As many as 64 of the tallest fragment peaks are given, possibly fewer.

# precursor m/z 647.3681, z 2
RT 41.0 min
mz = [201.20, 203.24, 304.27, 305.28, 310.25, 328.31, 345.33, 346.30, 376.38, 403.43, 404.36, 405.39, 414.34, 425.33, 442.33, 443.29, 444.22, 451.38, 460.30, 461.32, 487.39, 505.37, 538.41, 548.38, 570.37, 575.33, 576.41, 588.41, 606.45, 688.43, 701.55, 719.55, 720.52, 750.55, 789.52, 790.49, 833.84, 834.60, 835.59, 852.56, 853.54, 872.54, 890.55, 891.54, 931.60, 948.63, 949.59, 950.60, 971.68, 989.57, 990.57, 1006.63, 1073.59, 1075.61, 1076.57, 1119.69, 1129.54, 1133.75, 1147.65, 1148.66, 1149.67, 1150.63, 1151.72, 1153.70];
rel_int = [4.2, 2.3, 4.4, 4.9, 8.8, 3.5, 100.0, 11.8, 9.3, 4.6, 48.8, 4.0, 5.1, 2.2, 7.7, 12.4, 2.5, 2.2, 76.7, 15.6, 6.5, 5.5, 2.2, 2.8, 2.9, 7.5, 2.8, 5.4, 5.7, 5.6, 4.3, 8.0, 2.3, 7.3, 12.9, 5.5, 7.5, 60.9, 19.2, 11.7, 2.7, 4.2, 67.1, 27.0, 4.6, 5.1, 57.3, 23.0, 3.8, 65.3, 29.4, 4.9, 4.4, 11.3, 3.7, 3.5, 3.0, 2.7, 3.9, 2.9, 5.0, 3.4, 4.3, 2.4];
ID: (itraq8)-VTTLDN(deam)GLR, high, 98%
Mods: an iTRAQ 8-plex tag on the N-terminus and deamidation on N6
Theoretical neutral mass: 1292.7243 Da
Precursor error: -2.0 ppm
Explained intensity: 83%
Cleavages seen: 8 of 8
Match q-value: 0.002
Protein match: Mitochondrial-processing peptidase subunit alpha (Pmpca, P20069)
Order not shown by the fragments: none
Fragment ions: y3 = 345.33, y4 = 460.30, y5 = 575.33, y6 = 688.43, y7 = 789.52, y8 = 890.55, b1 = 404.36, b2 = 505.37, b3 = 606.45, b4 = 719.55, b5 = 834.60, b6 = 949.59, b7 = 1006.63, b8 = 1119.69, y3-NH3 = 328.31, y4-H2O = 442.33, y4-NH3 = 443.29, y8-H2O = 872.54, b2-H2O = 487.39, b3-H2O = 588.41, b4-H2O = 701.55, b6-H2O = 931.60, b7-NH3 = 989.57, a1 = 376.38, b1 iso1 = 405.39, y4-NH3 iso1 = 444.22, y4 iso1 = 461.32, y5 iso1 = 576.41, b4 iso1 = 720.52, y7 iso1 = 790.49, b5 iso1 = 835.59, y8 iso1 = 891.54, b6 iso1 = 950.60, b7-NH3 iso1 = 990.57

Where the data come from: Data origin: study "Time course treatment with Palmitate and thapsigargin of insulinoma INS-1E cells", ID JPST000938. The sample was prepared from Rattus rattus. The protease used was trypsin. The spectra come from LTQ Orbitrap Velos, and fragmentation was by CID. The fragment scans are low resolution (about ±0.5 m/z).